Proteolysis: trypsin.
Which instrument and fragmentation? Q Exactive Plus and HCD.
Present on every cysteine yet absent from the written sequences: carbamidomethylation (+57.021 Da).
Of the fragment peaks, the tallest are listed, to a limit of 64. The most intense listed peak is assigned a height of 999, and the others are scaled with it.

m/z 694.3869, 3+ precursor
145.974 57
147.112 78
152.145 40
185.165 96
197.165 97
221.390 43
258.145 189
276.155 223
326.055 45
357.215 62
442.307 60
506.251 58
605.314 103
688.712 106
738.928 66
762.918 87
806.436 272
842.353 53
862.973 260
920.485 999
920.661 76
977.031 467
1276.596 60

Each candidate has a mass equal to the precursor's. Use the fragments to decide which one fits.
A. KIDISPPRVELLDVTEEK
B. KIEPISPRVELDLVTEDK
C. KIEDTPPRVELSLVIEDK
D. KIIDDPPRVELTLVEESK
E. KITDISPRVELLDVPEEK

Answer A: KIDISPPRVELLDVTEEK. Matched b and y ions by option: 11 for A, 3 for B, 3 for C, 4 for D and 4 for E.

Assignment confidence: confident, 99%
Annotated peaks: 147.112: y1 +K; 276.155: y2 +E; 506.251: y4 +TE; 605.314: y5 +V; 762.918: y13²⁺; 806.436: y14²⁺ +S; 862.973: y15²⁺ +I; 920.485: y16²⁺ +D; 977.031: y17²⁺ +I; 357.215: b3 +KID; 738.928: b13²⁺; 258.145: y2-H2O; 688.712: precursor-NH3³⁺